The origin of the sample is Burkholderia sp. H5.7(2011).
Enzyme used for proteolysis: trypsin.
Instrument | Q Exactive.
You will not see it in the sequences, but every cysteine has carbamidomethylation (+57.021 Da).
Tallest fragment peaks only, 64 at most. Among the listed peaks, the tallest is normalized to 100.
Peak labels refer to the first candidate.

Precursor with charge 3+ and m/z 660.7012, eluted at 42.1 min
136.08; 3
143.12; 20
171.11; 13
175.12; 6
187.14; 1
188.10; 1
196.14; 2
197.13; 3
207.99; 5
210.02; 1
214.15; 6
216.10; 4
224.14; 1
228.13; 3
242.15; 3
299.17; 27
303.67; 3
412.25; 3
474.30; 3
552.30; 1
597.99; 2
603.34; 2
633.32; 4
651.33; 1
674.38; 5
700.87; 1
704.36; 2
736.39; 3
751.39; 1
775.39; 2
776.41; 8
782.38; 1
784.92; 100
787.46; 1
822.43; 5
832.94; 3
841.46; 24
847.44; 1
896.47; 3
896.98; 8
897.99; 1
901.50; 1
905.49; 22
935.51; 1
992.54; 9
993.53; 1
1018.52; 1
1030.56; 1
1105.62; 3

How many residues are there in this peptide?
Residue count: 18.

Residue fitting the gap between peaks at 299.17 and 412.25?
Here the gap is 113.08, a match for leucine or isoleucine (L/I) with its residue mass of 113.08.

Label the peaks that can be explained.
ion	m/z
y1 +R	175.12
y4 +TVV	474.30
y5 +E	603.34
y6 +A	674.38
y7 +L	787.46
y8 +N	901.50
y9 +E	1030.56
y11(2+) +RD	651.33
y12(2+) +V	700.87
y13(2+) +A	736.39
y14(2+) +P	784.92
y15(2+) +L	841.46
y16(2+) +Q	905.49
b2 +AV	171.11
b3 +Q	299.17
b4 +L	412.25
y14-17(2+)	776.41
y15-17(2+)	832.94
y16-18(2+)	896.47
y16-17(2+)	896.98
a2	143.12
internal-QL-28	214.15
internal-VQ	228.13
internal-QL	242.15

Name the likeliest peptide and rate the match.
AVQLPAVRDENLAETVVR 99%

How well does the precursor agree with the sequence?
Calculated m/z 660.7006 implies an error of +0.9 ppm.

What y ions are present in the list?
y1, y4, y5, y6, y7, y8, y9, y11, y12, y13, y14, y15 and y16.

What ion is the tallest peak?
Ion: y14(2+). m/z: 784.92. Corresponds to the last 14 residues (PAVRDENLAETVVR), charge 2+.

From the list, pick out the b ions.
b2, b3 and b4.